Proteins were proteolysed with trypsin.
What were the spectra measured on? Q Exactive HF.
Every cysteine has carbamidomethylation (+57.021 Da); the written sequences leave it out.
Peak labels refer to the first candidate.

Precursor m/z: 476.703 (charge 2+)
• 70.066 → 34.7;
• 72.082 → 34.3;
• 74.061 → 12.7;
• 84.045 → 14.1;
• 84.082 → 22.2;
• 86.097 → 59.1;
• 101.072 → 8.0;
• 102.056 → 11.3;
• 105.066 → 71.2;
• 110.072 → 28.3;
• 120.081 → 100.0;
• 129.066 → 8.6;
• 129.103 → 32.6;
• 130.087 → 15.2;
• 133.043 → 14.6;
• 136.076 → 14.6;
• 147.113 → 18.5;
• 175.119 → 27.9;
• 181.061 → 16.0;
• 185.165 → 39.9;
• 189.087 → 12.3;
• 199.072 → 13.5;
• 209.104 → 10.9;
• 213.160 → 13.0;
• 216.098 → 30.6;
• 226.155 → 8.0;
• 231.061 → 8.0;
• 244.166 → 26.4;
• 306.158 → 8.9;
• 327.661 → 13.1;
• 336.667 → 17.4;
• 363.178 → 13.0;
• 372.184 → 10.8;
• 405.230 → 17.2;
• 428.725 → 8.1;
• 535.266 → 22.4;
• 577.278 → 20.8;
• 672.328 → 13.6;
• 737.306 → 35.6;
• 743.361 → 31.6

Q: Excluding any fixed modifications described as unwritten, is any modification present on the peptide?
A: No, none to report.

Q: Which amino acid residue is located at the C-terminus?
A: Arginine (R)

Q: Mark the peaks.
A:
imm. V 72.082
imm. Q-NH3 84.045
imm. Q 101.072
imm. C(cam) 133.043
y1 175.119
b2-NH3 199.072
b2 216.098
y2 306.158
y3 405.230
y5 577.278
y6 737.306

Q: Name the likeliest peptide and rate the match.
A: SQCGDVMR, probability 0.99

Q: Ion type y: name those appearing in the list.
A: y1, y2, y3, y5 and y6.

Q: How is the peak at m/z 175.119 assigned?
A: The signal at m/z 175.119 is annotated y1: the last residue (R), charge 1+.

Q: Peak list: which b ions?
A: b2.